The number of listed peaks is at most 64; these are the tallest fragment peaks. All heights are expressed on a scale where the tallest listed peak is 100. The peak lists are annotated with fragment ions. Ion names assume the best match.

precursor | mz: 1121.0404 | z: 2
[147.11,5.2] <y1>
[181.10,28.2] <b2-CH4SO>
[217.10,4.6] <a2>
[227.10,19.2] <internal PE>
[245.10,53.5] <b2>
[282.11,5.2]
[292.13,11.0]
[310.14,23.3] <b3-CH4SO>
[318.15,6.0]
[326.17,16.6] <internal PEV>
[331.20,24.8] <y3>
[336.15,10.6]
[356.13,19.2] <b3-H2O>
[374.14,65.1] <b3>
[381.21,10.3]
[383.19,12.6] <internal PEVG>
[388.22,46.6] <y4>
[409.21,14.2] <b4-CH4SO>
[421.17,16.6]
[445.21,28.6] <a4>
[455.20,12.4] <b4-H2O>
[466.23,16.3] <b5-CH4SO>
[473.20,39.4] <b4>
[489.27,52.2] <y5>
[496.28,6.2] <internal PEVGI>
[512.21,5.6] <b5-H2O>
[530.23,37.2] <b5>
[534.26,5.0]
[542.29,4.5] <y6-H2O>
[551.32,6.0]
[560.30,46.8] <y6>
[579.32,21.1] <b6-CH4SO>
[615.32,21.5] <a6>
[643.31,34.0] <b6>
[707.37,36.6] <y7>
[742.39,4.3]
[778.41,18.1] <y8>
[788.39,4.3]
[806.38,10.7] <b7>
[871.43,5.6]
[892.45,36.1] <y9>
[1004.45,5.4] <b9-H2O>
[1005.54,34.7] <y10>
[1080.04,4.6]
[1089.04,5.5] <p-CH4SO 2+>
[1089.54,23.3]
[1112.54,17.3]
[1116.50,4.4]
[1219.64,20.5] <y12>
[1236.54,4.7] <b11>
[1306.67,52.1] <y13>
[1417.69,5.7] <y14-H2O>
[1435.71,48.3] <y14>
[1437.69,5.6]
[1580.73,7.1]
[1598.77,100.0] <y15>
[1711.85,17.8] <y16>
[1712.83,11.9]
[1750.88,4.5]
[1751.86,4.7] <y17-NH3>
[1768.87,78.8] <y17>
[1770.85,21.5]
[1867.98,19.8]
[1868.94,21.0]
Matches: {"M(+15.99)PEVGIYESVDINAFATGPSK": 0.99}
Modified residues: oxidation on M1; Theoretical neutral mass: 2240.0671 Da; Mass error: -0.4 ppm; Backbone bonds with an ion: 17 of 20; Measured neutral mass: 2240.066 Da; Order not fixed by the main ion series: M1-P2, V10-D11, P19-S20

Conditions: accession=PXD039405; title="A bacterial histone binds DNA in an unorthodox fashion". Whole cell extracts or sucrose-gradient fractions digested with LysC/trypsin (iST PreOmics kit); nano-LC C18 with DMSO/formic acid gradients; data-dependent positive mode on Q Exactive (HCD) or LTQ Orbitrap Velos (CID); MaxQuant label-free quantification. Experimental condition: organism: Bdellovibrio bacteriovorus; material: cells; extract: whole cell extract; method: Q Exactive, HCD, 120 min gradient. Protease for the digest: trypsin. Fragmentation | HCD.